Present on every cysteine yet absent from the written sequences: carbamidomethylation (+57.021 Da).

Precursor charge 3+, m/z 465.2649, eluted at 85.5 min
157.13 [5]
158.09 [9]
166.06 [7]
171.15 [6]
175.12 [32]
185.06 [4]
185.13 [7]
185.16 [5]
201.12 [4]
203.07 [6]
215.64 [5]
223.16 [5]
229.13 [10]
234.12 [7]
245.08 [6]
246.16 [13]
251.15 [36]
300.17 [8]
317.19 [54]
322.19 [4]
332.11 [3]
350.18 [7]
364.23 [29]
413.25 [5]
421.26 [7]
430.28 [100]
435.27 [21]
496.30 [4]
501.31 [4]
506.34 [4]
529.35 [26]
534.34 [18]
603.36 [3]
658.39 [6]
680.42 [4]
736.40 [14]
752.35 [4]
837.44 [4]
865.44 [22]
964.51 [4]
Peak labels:
175.12,y1
246.16,y2
317.19,y3
430.28,y4
215.64,y4²⁺
529.35,y5
658.39,y6
251.15,b2
364.23,b3
435.27,b4
534.34,b5
736.40,b7
865.44,b8
964.51,b9
158.09,y1-NH3
229.13,y2-NH3
300.17,y3-NH3
413.25,y4-NH3
603.36,b6-H2O
223.16,a2
506.34,a5
837.44,a8
157.13,int LA-CO
185.06,int SD-H2O
185.13,int LA
203.07,int SD
245.08,int DE
322.19,int HLA
332.11,int SDE
421.26,int HLAV
Candidate sequences:
1. IHLAVSDEVLAAR (prob. 0.99)
Monoisotopic mass: 1392.7725 Da | Precursor error: +0.3 ppm | Matched intensity: 90% | Cleavages seen: 10 of 12 | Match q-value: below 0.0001 | From protein: Dihydroxy-acid dehydratase (ilvD, Q5LN98) | Location: 557-569 | Organism: Ruegeria pomeroyi | Measured neutral mass: 1392.773 Da | Order not fixed by the main ion series: I1-H2, S6-D7

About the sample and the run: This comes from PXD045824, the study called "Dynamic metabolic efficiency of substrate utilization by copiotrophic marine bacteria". Organisms in this study: Alteromonas macleodii and Ruegeria pomeroyi DSS-3. Experimental condition: strain: DSS-3; material: cells; medium: acetate. The proteins underwent trypsin digestion. Mass spectrometer used: Orbitrap Fusion.